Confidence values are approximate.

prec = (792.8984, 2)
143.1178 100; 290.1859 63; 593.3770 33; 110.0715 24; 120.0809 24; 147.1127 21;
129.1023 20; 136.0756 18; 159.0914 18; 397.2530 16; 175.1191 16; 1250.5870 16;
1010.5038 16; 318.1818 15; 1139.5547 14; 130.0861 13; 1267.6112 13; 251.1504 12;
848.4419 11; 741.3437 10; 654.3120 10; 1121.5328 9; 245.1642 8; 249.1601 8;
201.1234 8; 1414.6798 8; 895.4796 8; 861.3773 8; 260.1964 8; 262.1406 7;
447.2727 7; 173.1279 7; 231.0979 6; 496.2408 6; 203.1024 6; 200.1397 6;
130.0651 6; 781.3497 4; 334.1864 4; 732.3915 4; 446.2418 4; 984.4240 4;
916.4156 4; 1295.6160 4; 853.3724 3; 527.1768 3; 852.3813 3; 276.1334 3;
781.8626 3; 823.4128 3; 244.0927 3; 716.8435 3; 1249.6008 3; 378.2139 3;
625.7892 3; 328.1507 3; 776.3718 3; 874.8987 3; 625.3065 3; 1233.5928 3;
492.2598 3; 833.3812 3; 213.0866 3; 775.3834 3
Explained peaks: 147.1127: y1 +K | 260.1964: y2 +L | 397.2530: y3 +H | 593.3770: y5 +PV | 895.4796: y8 +NGM | 1010.5038: y9 +D | 1139.5547: y10 +E | 1267.6112: y11 +Q | 1414.6798: y12 +F | 318.1818: b2 +(cam)-LF | 446.2418: b3 +Q | 861.3773: b7 | 129.1023: y1-H2O | 130.0861: y1-NH3 | 1121.5328: y10-H2O | 1249.6008: y11-H2O | 1250.5870: y11-NH3 | 625.3065: y11-H2O++ | 625.7892: y11-NH3++ | 143.1178: a1 | 290.1859: a2 | 833.3812: a7 | 251.1504: int. HL | 276.1334: int. FQ | 334.1864: int. PVH | 447.2727: int. PVHL | 110.0715: imm(H) | 120.0809: imm(F)
First choice: (cam)-LFQEDNGMPVHLK
Confidence: 0.80
Measured neutral mass: 1583.782 Da

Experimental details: Sample: Mus musculus. Sample details: genotype: wild type. The protein sample was treated with trypsin for digestion. Instrument: Q Exactive Plus, HCD.